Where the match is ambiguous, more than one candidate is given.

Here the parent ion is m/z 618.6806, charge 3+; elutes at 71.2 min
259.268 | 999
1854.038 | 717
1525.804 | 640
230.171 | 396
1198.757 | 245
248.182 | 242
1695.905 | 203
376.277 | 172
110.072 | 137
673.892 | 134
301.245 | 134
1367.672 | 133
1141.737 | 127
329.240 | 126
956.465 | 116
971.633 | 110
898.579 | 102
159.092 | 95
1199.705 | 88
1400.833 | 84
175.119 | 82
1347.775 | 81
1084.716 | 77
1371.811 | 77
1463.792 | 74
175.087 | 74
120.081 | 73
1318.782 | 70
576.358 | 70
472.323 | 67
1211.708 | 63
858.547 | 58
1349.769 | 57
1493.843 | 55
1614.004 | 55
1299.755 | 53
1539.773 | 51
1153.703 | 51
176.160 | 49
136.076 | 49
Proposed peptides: {"[+229.1629]-VPK[+229.1629]DETAFFWR": "secure"}
Formula: C83[13C]8H134N18[15N]2O21
Theoretical neutral mass: 1853.0241 Da
Bonds covered: 6 of 10
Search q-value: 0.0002
From protein: Uncharacterized FAD-linked oxidoreductase YvdP (yvdP, O06997)
Residues whose order the peaks leave open: P2-D4, E5-A7
Fragment assignments:
  175.119 y1
  956.465 y7
  1525.804 y10
  329.240 b1
  898.579 b4
  1199.705 b7
  673.892 b8^2
  1493.843 b9
  301.245 a1
  1854.038 precursor
  120.081 imm F
  159.092 imm W
  230.171 tag ion

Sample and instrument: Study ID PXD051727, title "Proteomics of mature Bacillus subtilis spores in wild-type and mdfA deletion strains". Organism of origin: Bacillus subtilis PY79. The sample: strain: PY79; material: mature spores; extract: high pH reversed-phase peptide fraction; fraction: 7. Protease for the digest: trypsin. The mass spectrometer was Orbitrap Fusion.